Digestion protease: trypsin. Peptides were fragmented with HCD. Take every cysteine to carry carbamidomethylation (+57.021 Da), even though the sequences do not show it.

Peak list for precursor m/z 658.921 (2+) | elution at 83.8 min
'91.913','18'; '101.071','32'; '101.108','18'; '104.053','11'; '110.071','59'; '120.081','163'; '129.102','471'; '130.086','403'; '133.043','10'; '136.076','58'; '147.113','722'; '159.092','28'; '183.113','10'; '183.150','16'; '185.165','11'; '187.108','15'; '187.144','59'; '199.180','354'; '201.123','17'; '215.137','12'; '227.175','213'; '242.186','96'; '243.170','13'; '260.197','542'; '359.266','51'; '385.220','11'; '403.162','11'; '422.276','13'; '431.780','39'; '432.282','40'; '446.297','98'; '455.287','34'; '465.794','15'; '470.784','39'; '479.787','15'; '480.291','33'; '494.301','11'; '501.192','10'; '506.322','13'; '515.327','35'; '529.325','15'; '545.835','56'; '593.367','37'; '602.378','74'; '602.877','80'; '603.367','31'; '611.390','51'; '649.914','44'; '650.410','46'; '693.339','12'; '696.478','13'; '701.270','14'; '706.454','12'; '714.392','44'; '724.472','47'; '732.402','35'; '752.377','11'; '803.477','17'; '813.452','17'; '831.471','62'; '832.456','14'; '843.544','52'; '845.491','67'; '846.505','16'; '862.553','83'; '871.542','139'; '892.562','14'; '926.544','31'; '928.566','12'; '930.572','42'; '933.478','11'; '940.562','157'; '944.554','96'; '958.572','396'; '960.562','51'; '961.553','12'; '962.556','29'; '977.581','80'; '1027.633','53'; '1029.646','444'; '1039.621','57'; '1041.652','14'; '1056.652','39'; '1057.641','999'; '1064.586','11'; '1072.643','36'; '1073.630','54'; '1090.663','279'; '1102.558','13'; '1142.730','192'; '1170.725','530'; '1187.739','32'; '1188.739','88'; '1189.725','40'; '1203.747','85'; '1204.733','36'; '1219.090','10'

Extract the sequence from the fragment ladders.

The precursor at m/z 658.921 with charge 2+ has a neutral mass of 1315.827 Da.

y ladder (C-terminus first), start = water + proton (19.018):
y1 147.113: +128.095 = K
y2 260.197: +113.084 = L/I
y3 359.266: +99.069 = V
y4 446.297: +87.031 = S
y5 593.367: +147.070 = F
y6 706.454: +113.087 = L/I
y7 862.553: +156.099 = R
y8 977.581: +115.028 = D
y9 1090.663: +113.082 = L/I
y10 1203.747: +113.084 = L/I
From the final y ion to the whole peptide (MH+): 113.09 = L/I

b ions: N-terminus first, starting mass one proton (1.007):
b2 227.175: +226.168 = perhaps L/I + L/I
b4 455.287: +228.112 = possibly D + L/I, or E + V, or M + P (order not shown)
b5 611.390: +156.103 = R
b6 724.472: +113.082 = L/I
b7 871.542: +147.070 = F
b8 958.572: +87.030 = S
b9 1057.641: +99.069 = V
b10 1170.725: +113.084 = L/I
MH+ - H2O - last b ion: 128.10 = K

The matched peptide is ILLDRLFSVLK, calculated mass 1315.823 Da. Caveat: nothing in these steps tells L from I.

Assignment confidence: 99%
Peak annotations: 147.113 y1 | 260.197 y2 | 359.266 y3 | 446.297 y4 | 593.367 y5 | 706.454 y6 | 862.553 y7 | 431.780 y7^2 | 977.581 y8 | 1090.663 y9 | 545.835 y9^2 | 1203.747 y10 | 602.378 y10^2 | 227.175 b2 | 455.287 b4 | 611.390 b5 | 724.472 b6 | 871.542 b7 | 958.572 b8 | 479.787 b8^2 | 1057.641 b9 | 529.325 b9^2 | 1170.725 b10 | 129.102 y1-H2O | 130.086 y1-NH3 | 242.186 y2-H2O | 243.170 y2-NH3 | 480.291 y8-H2O^2 | 1072.643 y9-H2O | 1073.630 y9-NH3 | 940.562 b8-H2O | 470.784 b8-H2O^2 | 1039.621 b9-H2O | 199.180 a2 | 696.478 a6 | 843.544 a7 | 930.572 a8 | 1029.646 a9 | 1142.730 a10 | 649.914 prec-H2O^2 | 650.410 prec-NH3^2 | 187.108 internal SV | 385.220 internal LDR | 101.108 imm(K) | 120.081 imm(F) | 432.282 y7^2+i | 602.877 y10^2+i